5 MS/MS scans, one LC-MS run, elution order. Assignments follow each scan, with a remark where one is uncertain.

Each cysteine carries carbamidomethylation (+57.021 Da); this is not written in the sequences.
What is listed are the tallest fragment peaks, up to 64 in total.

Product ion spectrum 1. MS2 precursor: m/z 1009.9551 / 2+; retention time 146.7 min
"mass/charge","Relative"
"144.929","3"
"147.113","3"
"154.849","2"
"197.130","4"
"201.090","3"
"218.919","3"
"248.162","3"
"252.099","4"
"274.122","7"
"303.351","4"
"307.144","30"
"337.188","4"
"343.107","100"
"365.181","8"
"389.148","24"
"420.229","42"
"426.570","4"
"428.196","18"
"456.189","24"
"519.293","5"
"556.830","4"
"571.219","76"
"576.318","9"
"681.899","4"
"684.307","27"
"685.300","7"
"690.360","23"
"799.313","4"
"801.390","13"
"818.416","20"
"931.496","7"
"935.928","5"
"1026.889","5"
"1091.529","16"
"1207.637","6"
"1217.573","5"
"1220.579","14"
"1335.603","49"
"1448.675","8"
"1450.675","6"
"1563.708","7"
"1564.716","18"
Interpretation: [-17.0265]-QACIDIDECIQNGVLCK (almost certain, 99%)
Mods: cyclisation to pyroglutamate on the N-terminus
Error: +2.4 ppm
Backbone bonds with an ion: 14 of 16
Protein: Fibrillin-2 (FBN2, P35556)
Peak annotations: 147.113 y1 | 274.122 internal-CI | 307.144 y2 | 343.107 b3 | 389.148 internal-CID | 420.229 y3 | 428.196 a4 | 456.189 b4 | 519.293 y4 | 571.219 b5 | 576.318 y5 | 684.307 b6 | 690.360 y6 | 801.390 y7-NH3 | 818.416 y7 | 931.496 y8 | 1091.529 y9 | 1220.579 y10 | 1335.603 y11 | 1448.675 y12 | 1563.708 y13

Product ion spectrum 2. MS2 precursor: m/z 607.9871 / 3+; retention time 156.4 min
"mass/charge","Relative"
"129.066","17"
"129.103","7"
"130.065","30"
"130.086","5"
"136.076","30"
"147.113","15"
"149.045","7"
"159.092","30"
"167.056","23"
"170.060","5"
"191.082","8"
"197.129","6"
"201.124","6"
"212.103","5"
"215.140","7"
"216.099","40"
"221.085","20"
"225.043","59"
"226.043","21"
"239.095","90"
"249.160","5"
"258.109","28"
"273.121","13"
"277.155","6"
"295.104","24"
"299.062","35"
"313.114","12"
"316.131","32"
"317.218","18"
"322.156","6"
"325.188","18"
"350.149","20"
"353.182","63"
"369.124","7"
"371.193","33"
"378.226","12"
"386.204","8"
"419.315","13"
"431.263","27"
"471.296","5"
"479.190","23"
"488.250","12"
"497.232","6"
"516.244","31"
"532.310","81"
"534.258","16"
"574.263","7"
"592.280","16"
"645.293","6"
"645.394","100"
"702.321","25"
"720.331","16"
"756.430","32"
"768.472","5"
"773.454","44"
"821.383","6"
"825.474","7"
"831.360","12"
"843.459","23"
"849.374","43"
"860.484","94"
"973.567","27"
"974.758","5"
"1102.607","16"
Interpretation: EQLYWELSQLTNGIK (almost certain, 99%)
Mods: none
Error: +4.7 ppm
Backbone bonds with an ion: 12 of 14
Protein: Mucin-16 (MUC16, Q8WXI7)
Peak annotations: 129.103 y1-H2O | 130.086 y1-NH3 | 136.076 imm Y | 147.113 y1 | 159.092 imm W | 197.129 internal-LT-H2O | 201.124 internal-LS | 215.140 internal-LT | 216.099 internal-SQ | 249.160 internal-LY-CO | 258.109 b2 | 273.121 internal-TNG | 277.155 internal-LY | 316.131 internal-WE | 317.218 y3 | 322.156 internal-YW-CO | 350.149 internal-YW | 353.182 b3-H2O | 371.193 b3 | 378.226 y7-H2O^2 | 386.204 internal-LTNG | 431.263 y4 | 479.190 internal-YWE | 516.244 b4-H2O | 532.310 y5 | 534.258 b4 | 592.280 internal-LYWE | 645.394 y6 | 702.321 b5-H2O | 720.331 b5 | 756.430 y7-NH3 | 773.454 y7 | 821.383 a6 | 843.459 y8-NH3 | 849.374 b6 | 860.484 y8 | 973.567 y9 | 1102.607 y10

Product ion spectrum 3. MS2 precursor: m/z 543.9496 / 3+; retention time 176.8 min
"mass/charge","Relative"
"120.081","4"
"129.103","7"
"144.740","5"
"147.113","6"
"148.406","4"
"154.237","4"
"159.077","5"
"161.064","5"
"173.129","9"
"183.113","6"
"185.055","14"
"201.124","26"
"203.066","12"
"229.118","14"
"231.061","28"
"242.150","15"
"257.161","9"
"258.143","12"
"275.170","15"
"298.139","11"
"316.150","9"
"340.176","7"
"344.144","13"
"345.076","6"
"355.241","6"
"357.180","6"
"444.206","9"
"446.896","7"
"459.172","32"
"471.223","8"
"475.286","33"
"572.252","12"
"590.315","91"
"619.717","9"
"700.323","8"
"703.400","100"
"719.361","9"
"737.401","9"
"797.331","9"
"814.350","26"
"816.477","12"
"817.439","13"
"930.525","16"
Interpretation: DDIDLQNLIDSLQK (almost certain, 99%)
Mods: none
Error: +0.8 ppm
Backbone bonds with an ion: 11 of 13
Protein: Tetraspanin-14 (TSPAN14, Q8NG11)
Peak annotations: 129.103 y1-H2O | 147.113 y1 | 173.129 internal-SL-CO | 183.113 internal-SL-H2O | 201.124 internal-SL | 203.066 a2 | 229.118 internal-DI | 231.061 b2 | 242.150 internal-LQ | 257.161 y2-H2O | 258.143 y2-NH3 | 275.170 y2 | 316.150 a3 | 344.144 b3 | 444.206 internal-DSLQ | 459.172 b4 | 475.286 y4 | 572.252 b5 | 590.315 y5 | 700.323 b6 | 703.400 y6 | 797.331 b7-NH3 | 814.350 b7 | 816.477 y7 | 930.525 y8

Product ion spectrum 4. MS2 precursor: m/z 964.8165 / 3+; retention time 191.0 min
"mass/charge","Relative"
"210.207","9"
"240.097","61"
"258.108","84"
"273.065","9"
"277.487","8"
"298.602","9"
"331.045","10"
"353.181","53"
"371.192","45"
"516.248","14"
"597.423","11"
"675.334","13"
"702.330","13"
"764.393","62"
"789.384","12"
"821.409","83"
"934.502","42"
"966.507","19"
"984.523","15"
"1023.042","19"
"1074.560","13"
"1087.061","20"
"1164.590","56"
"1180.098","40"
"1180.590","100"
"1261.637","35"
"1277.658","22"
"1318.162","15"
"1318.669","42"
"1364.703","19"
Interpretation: EQLYWELSQLTHSITELGPYTLDR (more likely than not, 70%) or Q[+0.9840]QLYWELSQLTHSITELGPYTLDR (less likely, 20%)
Peak annotations (first sequence): 240.097 b2-H2O | 258.108 b2 | 353.181 b3-H2O | 371.192 b3 | 516.248 b4-H2O | 702.330 b5-H2O | 764.393 y6 | 821.409 y7 | 934.502 y8 | 1087.061 y19^2 | 1164.590 y10 | 1180.098 y20^2 | 1180.590 y20^2+i | 1261.637 y21^2 | 1318.162 y22^2 | 1318.669 y22^2+i | 1364.703 y12

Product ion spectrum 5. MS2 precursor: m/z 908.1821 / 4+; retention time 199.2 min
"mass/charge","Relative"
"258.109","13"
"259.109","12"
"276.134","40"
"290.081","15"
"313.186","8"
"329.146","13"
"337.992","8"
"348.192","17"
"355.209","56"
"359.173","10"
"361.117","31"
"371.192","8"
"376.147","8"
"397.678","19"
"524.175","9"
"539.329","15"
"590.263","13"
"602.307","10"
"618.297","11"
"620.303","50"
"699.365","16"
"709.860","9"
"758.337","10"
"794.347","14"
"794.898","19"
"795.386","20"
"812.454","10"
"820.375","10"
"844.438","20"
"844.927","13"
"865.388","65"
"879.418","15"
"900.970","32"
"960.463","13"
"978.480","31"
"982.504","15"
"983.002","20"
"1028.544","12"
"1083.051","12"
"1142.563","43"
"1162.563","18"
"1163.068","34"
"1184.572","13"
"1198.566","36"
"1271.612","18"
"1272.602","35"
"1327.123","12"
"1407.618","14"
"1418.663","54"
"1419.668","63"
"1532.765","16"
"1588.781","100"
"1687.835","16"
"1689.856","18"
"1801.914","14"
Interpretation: [+43.0058]-FQSSAVMALQEACEAYLVGLFEDTNLCAIHAK (highly likely, 90%)
Mods: carbamylation on the N-terminus
Error: -0.2 ppm
Backbone bonds with an ion: 15 of 31
Protein: Histone H3.1 (H3C1, P68431)
Peak annotations: 258.109 internal-QE | 290.081 internal-CE | 313.186 internal-ALQ | 329.146 internal-QEA | 348.192 internal-AYL | 355.209 y3 | 361.117 internal-EAC | 371.192 internal-LQE | 539.329 y5 | 699.365 y6 | 794.347 b7 | 794.898 y14^2 | 812.454 y7 | 844.438 y15^2 | 865.388 b8 | 900.970 y16^2 | 960.463 b9-H2O | 978.480 b9 | 982.504 y17^2 | 983.002 y17^2+i | 1142.563 y10 | 1162.563 y20^2 | 1163.068 y20^2+i | 1271.612 y11 | 1418.663 y12 | 1419.668 y12+i | 1588.781 y14 | 1687.835 y15

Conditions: Sample source (organism): Homo sapiens. Sample conditions: strain: OVCAR3; material: exosomes from cell culture; health: epithelial ovarian cancer; method: Q Exactive LC-MS/MS. Proteins were proteolysed with trypsin. Fragmentation method: HCD.